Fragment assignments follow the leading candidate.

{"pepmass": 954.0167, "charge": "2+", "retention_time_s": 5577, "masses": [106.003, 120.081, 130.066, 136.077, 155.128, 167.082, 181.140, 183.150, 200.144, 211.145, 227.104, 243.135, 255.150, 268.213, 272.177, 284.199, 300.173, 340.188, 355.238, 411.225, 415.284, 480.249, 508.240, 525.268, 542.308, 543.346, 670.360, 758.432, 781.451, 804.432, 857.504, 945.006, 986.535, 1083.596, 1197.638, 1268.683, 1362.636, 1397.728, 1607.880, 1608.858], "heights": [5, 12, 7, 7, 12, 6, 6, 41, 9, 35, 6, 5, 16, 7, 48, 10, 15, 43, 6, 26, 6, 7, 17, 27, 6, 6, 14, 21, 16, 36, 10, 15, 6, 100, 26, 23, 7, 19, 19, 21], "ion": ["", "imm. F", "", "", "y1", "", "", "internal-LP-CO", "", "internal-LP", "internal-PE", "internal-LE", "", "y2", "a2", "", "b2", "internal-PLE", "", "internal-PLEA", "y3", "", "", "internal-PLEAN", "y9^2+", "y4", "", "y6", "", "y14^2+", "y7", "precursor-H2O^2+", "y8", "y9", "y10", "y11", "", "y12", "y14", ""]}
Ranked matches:
#1 WLPLEANPEVTNQFLK[Label:13C(6)15N(2)] [confident]
Modifications: a heavy SILAC label on K16; Molecular formula: C83[13C]6H135N19[15N]2O25; Monoisotopic mass: 1906.0080 Da; Precursor error: +5.7 ppm; Share of listed intensity explained: 79%; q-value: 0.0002; Protein's organism: Homo sapiens; Measured neutral mass: 1906.019 Da; Order taken from the database: W1-L2, P3-L4, T11-N12

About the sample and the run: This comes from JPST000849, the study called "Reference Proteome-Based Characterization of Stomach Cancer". Sample from Homo sapiens. Recorded for this sample: strain: SNU-16; material: cells; health: stomach cancer; fraction: fraction 6. Protein digestion was performed with trypsin. Instrument: Q Exactive; fragmentation: HCD.